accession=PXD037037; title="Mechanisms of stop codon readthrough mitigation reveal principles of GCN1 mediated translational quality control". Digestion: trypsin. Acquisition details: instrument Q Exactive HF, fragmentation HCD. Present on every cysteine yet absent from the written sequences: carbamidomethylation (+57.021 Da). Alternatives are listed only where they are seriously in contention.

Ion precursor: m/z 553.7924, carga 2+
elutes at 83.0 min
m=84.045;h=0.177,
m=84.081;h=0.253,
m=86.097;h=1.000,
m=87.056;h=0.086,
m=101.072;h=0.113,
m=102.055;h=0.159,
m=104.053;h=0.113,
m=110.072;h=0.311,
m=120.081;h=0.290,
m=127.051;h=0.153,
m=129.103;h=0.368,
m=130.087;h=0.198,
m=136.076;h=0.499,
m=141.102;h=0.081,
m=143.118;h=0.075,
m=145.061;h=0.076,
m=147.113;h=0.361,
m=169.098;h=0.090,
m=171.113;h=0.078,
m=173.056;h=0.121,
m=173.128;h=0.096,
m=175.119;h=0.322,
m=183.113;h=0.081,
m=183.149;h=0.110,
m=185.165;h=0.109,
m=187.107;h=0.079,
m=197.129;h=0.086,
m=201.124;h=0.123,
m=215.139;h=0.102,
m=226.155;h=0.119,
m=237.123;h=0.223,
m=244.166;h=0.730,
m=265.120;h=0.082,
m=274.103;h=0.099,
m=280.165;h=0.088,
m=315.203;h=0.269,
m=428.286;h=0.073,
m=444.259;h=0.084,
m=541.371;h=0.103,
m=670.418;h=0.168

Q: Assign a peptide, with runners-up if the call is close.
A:
  GDTYELLAPK (confident)

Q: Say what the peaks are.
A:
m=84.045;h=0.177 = immonium E-H2O,
m=84.081;h=0.253 = immonium K-NH3,
m=86.097;h=1.000 = immonium L/I,
m=87.056;h=0.086 = n/a,
m=101.072;h=0.113 = n/a,
m=102.055;h=0.159 = immonium E,
m=104.053;h=0.113 = n/a,
m=110.072;h=0.311 = n/a,
m=120.081;h=0.290 = n/a,
m=127.051;h=0.153 = n/a,
m=129.103;h=0.368 = y1-H2O+,
m=130.087;h=0.198 = y1-NH3+,
m=136.076;h=0.499 = immonium Y,
m=141.102;h=0.081 = internal-AP-CO,
m=143.118;h=0.075 = n/a,
m=145.061;h=0.076 = a2+,
m=147.113;h=0.361 = y1+,
m=169.098;h=0.090 = internal-AP,
m=171.113;h=0.078 = n/a,
m=173.056;h=0.121 = b2+,
m=173.128;h=0.096 = n/a,
m=175.119;h=0.322 = n/a,
m=183.113;h=0.081 = n/a,
m=183.149;h=0.110 = n/a,
m=185.165;h=0.109 = n/a,
m=187.107;h=0.079 = n/a,
m=197.129;h=0.086 = n/a,
m=201.124;h=0.123 = n/a,
m=215.139;h=0.102 = n/a,
m=226.155;h=0.119 = y2-H2O+,
m=237.123;h=0.223 = internal-TY-CO,
m=244.166;h=0.730 = y2+,
m=265.120;h=0.082 = internal-TY,
m=274.103;h=0.099 = b3+,
m=280.165;h=0.088 = n/a,
m=315.203;h=0.269 = y3+,
m=428.286;h=0.073 = y4+,
m=444.259;h=0.084 = n/a,
m=541.371;h=0.103 = y5+,
m=670.418;h=0.168 = y6+

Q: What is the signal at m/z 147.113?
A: m/z 147.113 corresponds to y1+, i.e. the last residue (K), charge 1+.

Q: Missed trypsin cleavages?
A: There are none.

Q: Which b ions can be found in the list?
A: b2 and b3.